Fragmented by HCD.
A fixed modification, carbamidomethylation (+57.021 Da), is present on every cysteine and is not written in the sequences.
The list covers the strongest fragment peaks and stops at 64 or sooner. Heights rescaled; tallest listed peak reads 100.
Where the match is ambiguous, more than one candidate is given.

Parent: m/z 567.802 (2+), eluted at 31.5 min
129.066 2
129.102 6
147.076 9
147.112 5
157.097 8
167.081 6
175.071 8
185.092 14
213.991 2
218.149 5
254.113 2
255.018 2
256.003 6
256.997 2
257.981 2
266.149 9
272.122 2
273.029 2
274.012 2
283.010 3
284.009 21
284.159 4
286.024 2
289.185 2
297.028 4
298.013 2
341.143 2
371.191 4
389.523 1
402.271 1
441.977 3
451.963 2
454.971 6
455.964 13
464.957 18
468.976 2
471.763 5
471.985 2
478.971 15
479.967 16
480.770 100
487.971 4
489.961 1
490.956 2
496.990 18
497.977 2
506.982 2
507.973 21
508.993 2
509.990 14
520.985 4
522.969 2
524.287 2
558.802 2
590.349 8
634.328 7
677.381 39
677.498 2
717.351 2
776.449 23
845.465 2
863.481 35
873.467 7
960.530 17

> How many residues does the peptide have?
A total of 12 residues.

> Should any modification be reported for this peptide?
No, there is none to report.

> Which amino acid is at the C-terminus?
It is lysine (K).

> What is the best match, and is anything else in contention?
SSPSVSSTLAAK, 99%

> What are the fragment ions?
y1-H2O (129.102), a2 (147.076), y1 (147.112), int SP-CO (157.097), int SP-H2O (167.081), b2 (175.071), int SP (185.092), y2 (218.149), b3-H2O (254.113), int PSV-H2O (266.149), b3 (272.122), int PSV (284.159), y3 (289.185), b4-H2O (341.143), int SPSV (371.191), y4 (402.271), y10-H2O++ (471.763), y10++ (480.770), y11++ (524.287), prec-H2O++ (558.802), y6 (590.349), y7 (677.381), y8 (776.449), y9-H2O (845.465), y9 (863.481), y10 (960.530)

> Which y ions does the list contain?
y1, y2, y3, y4, y6, y7, y8, y9, y10 and y11.

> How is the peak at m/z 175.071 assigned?
The peak at m/z 175.071 is b2: the first 2 residues (SS), charge 1+.